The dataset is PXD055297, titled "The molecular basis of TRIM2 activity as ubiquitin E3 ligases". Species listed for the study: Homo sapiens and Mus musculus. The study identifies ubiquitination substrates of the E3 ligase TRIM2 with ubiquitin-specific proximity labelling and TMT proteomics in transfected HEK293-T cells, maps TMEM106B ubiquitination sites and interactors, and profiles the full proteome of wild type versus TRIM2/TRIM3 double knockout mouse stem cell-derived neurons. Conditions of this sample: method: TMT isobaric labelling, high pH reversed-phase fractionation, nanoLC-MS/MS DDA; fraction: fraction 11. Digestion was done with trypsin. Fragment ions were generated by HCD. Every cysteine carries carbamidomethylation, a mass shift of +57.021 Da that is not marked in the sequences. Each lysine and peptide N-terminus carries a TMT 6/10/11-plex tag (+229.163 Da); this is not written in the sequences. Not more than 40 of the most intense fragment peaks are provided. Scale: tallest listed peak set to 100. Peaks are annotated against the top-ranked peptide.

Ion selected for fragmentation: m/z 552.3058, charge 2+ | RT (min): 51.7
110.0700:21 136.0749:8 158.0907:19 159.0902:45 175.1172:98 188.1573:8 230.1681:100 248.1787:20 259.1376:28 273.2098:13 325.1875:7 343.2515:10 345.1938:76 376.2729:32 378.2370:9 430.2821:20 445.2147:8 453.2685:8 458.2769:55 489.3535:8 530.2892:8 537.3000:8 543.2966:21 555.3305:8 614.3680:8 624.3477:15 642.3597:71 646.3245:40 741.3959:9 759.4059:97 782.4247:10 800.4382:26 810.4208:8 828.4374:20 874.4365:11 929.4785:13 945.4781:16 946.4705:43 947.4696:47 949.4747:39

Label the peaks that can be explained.
175.1172: y1 +R, 646.3245: y5, 759.4059: y6 +L, 345.1938: b1 +D, 458.2769: b2 +L, 555.3305: b3 +P, 642.3597: b4 +S, 828.4374: b5 +W, 929.4785: b6 +T, 158.0907: y1-NH3, 259.1376: y2-NH3, 445.2147: y3-NH3, 741.3959: y6-H2O, 624.3477: b4-H2O, 810.4208: b5-H2O, 430.2821: a2, 614.3680: a4, 800.4382: a5, 543.2966: precursor-H2O++, 159.0902: immonium W, 230.1681: cleaved tag

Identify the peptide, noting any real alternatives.
DLPSWTR
Certainty: confident

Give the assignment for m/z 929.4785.
Peak at m/z 929.4785, assigned b6: the first 6 residues (DLPSWT), charge 1+.

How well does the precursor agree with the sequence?
theoretical_mz=552.3060; error=-0.3 ppm.

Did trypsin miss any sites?
No.